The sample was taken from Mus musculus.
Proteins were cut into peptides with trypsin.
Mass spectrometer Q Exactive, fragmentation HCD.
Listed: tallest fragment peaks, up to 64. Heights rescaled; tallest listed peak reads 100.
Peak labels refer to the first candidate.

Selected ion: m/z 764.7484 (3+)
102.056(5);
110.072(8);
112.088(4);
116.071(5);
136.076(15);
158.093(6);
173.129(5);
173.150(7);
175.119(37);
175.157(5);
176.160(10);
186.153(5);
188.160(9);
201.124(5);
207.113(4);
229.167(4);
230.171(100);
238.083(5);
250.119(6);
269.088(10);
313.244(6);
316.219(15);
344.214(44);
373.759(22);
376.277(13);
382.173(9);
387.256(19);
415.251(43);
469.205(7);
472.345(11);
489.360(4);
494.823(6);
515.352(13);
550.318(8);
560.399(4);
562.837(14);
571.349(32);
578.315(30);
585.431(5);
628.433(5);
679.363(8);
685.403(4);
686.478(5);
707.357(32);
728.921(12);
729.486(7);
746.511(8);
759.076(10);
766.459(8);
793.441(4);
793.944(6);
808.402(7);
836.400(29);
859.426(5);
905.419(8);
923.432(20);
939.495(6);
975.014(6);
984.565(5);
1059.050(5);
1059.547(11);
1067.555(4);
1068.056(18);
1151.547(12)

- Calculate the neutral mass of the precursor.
  2291.223 Da; that is (m/z − 1.00728) times 3.

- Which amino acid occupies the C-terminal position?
  That is arginine (R).

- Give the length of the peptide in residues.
  A total of 15 residues.

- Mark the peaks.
  y1+ +R 175.12 | y4+ +TLK[TMT6plex] 746.51 | y4++ 373.76 | y6++ +LE 494.82 | y7++ +H[Oxidation] 571.35 | y9++ +LD 685.40 | y10++ +S 728.92 | y11++ +E 793.44 | y13++ +YE 939.50 | y14++ +A 975.01 | b1+ +[TMT6plex]-N 344.21 | b2+ +A 415.25 | b3+ +Y 578.32 | b4+ +E 707.36 | b5+ +E 836.40 | b6+ +S 923.43 | b8+ +LD 1151.55 | y1-NH3+ 158.09 | y2-NH3+ 515.35 | y3-NH3+ 628.43 | y4-NH3+ 729.49 | y7-NH3++ 562.84 | b6-H2O+ 905.42 | a1+ 316.22 | a2+ 387.26 | a3+ 550.32 | a4+ 679.36 | a5+ 808.40 | prec-NH3+++ 759.08 | int(SL-CO) 173.13 | int(SL) 201.12 | int(DH[Oxidation]) 269.09 | int(LDH[Oxidation]) 382.17 | int(SLDH[Oxidation]) 469.21 | immonium E 102.06 | immonium H 110.07 | immonium R-NH3 112.09 | immonium Y 136.08 | tag ion 230.17 | y11++ iso1 793.94

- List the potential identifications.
  [TMT6plex]-NAYEESLDH[Oxidation]LETLK[TMT6plex]R
Conf.: high, 90%